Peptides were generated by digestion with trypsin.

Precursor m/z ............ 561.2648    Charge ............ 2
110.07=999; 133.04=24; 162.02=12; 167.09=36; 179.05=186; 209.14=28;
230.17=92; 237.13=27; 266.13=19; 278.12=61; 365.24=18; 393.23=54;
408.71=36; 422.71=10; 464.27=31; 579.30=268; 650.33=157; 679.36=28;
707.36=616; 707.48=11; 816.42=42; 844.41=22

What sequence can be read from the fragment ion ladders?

Precursor at m/z 561.2648 and 2+, hence neutral mass 1120.515 Da.

b ions in order from the N-terminus, measured from a proton (1.007):
b1 393.23: +392.22 = Y with the terminal +229.16
b2 464.27: +71.04 = A
b3 579.30: +115.03 = D
b4 650.33: +71.03 = A
b5 707.36: +57.03 = G
b6 844.41: +137.05 = H
Last b ion to MH+ minus water: 259.10 = possibly C(+57.02) + V, or M + Q (order not shown)

What the steps support is [+229.1629]-YADAGH{259.10}; they leave the rest open.

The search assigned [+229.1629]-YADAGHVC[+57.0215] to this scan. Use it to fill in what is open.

259.10: VC[+57.0215], 259.099 by calculation
Whole peptide: calculated 1120.517 Da, measured 1120.515.

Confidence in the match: very strong, 99%
Ions assigned: 110.07: imm. H; 707.36: b5; 579.30: b3; 179.05: y1; 650.33: b4; 230.17: intact tag; 278.12: y2; 393.23: b1; 816.42: a6; 464.27: b2; 679.36: a5; 209.14: int(HV-28); 237.13: int(HV); 133.04: imm. C(cam); 844.41: b6; 266.13: int(AGH); 365.24: a1; 422.71: b6^2+